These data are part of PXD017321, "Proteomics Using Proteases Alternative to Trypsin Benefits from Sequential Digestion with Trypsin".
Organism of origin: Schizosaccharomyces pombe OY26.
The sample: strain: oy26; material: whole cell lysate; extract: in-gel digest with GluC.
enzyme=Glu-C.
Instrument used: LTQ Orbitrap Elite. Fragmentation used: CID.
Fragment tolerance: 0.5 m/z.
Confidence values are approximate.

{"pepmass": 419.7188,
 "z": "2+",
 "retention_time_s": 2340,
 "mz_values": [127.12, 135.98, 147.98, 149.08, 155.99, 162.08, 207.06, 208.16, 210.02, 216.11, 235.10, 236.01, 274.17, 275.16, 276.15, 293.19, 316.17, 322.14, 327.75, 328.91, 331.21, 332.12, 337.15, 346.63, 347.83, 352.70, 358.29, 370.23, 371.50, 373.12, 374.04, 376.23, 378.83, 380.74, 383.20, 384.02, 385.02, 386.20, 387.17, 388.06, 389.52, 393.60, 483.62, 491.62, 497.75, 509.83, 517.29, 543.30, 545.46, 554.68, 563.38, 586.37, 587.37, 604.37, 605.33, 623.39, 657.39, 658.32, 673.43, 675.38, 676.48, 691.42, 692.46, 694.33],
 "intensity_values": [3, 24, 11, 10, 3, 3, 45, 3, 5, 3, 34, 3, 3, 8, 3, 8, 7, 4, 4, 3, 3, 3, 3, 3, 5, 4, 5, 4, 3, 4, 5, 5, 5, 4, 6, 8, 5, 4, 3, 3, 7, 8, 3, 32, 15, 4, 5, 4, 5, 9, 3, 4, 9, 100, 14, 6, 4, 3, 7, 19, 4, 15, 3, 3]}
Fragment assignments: y5 604.37, a2 207.06, b2 235.10, y6 675.38, b6 691.42, y5 isotope 605.33, y1 147.98, y5-NH3 587.37, b6-H2O 673.43, y4 517.29, y5-H2O 586.37, y6 isotope 676.48, y6-H2O 657.39, b3 322.14, b5 563.38, b6 isotope 692.46, y2 276.15
Plausible peptides: {"YASKLQE": "99%"}
Modifications: none
Calculated monoisotopic mass: 837.4232 Da
Precursor mass error: -0.2 ppm
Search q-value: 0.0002
Taxon: Schizosaccharomyces pombe